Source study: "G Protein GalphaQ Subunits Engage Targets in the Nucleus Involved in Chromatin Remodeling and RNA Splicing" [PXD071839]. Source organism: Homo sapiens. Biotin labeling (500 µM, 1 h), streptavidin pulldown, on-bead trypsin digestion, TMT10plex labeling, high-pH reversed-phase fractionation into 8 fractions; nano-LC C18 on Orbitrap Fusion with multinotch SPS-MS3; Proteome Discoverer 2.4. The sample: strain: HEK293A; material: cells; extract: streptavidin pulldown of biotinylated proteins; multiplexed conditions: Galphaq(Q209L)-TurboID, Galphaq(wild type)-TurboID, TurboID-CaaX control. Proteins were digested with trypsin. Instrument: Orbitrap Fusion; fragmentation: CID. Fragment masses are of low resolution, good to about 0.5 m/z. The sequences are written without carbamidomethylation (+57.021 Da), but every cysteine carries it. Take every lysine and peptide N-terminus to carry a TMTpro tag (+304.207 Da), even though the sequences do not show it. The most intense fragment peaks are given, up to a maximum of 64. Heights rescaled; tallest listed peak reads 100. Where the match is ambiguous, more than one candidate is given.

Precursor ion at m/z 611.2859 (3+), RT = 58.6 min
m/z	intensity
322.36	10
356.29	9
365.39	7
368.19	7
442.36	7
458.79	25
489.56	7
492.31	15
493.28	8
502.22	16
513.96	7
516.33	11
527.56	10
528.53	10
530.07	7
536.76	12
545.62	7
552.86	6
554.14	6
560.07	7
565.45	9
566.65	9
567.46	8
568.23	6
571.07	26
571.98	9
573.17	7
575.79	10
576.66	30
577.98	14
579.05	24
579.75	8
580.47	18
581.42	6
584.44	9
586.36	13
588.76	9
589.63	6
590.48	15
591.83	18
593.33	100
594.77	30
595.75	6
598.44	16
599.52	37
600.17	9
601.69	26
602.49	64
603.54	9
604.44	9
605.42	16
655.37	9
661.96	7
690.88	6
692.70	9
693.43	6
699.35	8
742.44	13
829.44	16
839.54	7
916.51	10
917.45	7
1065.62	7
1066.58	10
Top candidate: HGSGSGQ[Deamidated]SSSYGPYR, favoured, 80% or HGSGSGQSSSYGPYR via the M+1 peak, outside chance, 15%
The extra dalton could be deamidation or an isotope peak.
From protein: Hornerin (HRNR, Q86YZ3) | Precursor neutral mass: 1830.836 Da
Identified fragments, assuming the first: 492.31 [y4], 655.37 [y5], 742.44 [y6], 594.77 [y11++], 442.36 [b1], 586.36 [b3], 322.36 [b4++], 502.22 [b8++], 699.35 [b12++], 580.47 [b10-H2O++], 661.96 [b11-H2O++], 458.79 [y8++ or b7++], 829.44 [y7 or b14++], 916.51 [y8 or b7], 605.42 [parent-H2O+++]